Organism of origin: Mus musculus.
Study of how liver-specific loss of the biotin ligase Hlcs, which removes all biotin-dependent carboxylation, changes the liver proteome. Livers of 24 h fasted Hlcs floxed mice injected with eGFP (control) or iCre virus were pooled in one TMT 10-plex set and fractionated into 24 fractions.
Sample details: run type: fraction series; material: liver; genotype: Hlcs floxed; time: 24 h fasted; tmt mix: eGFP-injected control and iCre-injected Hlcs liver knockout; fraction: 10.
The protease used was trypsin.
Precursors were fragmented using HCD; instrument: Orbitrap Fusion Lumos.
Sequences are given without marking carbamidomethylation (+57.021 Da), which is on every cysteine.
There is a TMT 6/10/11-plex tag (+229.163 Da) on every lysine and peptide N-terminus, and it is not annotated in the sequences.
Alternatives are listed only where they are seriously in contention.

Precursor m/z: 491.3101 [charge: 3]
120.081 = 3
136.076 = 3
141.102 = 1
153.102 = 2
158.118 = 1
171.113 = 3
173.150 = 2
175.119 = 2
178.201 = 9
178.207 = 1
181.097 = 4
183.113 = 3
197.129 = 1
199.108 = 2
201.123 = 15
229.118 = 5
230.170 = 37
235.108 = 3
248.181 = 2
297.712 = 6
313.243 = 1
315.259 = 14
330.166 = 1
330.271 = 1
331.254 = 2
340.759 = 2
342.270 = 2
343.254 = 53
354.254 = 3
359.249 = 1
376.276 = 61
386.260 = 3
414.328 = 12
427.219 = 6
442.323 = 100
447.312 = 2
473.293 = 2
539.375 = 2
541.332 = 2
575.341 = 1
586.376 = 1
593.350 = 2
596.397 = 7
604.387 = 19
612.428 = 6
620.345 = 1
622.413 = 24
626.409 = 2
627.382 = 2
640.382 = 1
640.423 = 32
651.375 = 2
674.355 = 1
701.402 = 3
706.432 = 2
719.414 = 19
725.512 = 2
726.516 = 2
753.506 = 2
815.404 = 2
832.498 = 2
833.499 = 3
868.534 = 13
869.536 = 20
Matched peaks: y_1 376.276, y_3 604.387, y_4 719.414, y_5 832.498, b_1 343.254, b_2 442.323, b_3 539.375, b_4 640.423, b_5 753.506, b_6 868.534, y_1-NH3 359.249, y_2-H2O 473.293, y_3-H2O 586.376, y_4-H2O 701.402, b_4-H2O 622.413, a_1 315.259, a_2 414.328, a_4 612.428, a_5 725.512, int(PT-CO) 171.113, int(PT-H2O) 181.097, int(VP) 197.129, int(PT) 199.108, int(LD-CO) 201.123, int(LD) 229.118, int(TLD) 330.166, int(PTLD) 427.219, tag ion 230.170
Candidate peptides:
#1 LVPTLDLDK | near certain
Modified residues: only the fixed ones | Formula: C62[13C]8H120N12[15N]2O19 | Explained intensity: 81% | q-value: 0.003 | Taxon: Mus musculus | Measured neutral mass: 1470.908 Da | Stretches of unproven order: L7-D8